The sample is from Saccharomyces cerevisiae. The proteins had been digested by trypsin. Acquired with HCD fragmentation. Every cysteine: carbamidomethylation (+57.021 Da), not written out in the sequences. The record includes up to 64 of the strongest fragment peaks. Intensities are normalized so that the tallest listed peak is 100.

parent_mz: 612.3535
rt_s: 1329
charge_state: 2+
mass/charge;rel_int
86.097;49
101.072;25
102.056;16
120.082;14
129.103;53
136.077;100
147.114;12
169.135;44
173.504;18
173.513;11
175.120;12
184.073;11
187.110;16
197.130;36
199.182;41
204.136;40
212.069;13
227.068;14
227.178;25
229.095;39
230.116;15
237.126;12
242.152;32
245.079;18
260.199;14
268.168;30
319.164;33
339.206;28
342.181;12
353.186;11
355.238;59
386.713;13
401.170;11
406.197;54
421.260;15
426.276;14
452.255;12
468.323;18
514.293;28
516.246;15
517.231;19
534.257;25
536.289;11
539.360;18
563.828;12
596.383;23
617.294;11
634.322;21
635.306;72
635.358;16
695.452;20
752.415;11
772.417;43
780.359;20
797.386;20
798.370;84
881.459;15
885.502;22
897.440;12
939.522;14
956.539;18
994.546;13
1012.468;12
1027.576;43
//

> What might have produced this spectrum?
1. PVAALHVDFVR | 99%

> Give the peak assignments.
355.238 = int VAAL; 86.097 = L/I immonium; 169.135 = a2; 772.417 = y6; 1027.576 = y9; 197.130 = b2; 242.152 = int VAA; 268.168 = b3; 514.293 = y9^2; 339.206 = b4; 885.502 = y7; 956.539 = y8; 635.358 = y5; 421.260 = y3; 939.522 = y8-NH3; 120.082 = F immonium; 386.713 = y6^2; 175.120 = y1; 563.828 = y10^2; 536.289 = y4

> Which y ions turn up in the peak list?
y1, y3, y4, y5, y6, y7, y8, y9 and y10.

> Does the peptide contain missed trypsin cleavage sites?
No.

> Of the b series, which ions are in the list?
b2, b3 and b4.

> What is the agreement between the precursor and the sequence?
With a calculated m/z of 612.3484, the error comes to +8.3 ppm.